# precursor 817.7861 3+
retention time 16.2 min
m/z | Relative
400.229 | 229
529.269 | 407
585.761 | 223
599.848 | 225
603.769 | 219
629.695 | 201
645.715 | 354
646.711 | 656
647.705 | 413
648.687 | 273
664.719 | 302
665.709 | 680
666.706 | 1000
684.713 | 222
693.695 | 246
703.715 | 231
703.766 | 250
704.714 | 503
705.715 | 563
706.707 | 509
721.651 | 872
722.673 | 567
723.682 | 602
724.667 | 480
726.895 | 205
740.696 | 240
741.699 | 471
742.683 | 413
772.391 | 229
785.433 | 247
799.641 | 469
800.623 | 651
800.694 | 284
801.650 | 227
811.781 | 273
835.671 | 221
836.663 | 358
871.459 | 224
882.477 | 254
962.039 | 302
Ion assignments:
529.269 → y4
962.039 → b18 2+
811.781 → parent-H2O 3+
882.477 → b8
785.433 → y14 2+
400.229 → y3
772.391 → y6
599.848 → y10 2+
871.459 → y7
726.895 → b14 2+
Peptide candidates: {"PKRKAEGDAKGDKAKVKDEPQR": "90%"}
Calculated mass: 2450.3354 Da
Precursor error: +0.4 ppm
Share of listed intensity explained: 17%
Backbone bonds with an ion: 7 of 21
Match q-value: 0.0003
Protein's organism: Homo sapiens
Observed mass: 2450.336 Da
Residues whose order the peaks leave open: P1-D8, A9-D12, K13-A14, K17-D18, P20-R22

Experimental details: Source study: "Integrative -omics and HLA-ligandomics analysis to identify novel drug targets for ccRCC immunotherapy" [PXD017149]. The analysed material came from Homo sapiens. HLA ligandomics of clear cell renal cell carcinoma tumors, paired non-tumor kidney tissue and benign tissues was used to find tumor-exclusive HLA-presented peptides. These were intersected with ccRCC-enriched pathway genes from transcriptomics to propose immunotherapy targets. Sample conditions: material: tumor tissue; clinical group: clear cell renal cell carcinoma; extract: HLA class II peptides (Tü39 and L243 immunoprecipitation). The peptides under study were measured in the absence of a protease digestion step. Run on LTQ Orbitrap, fragmented with HCD.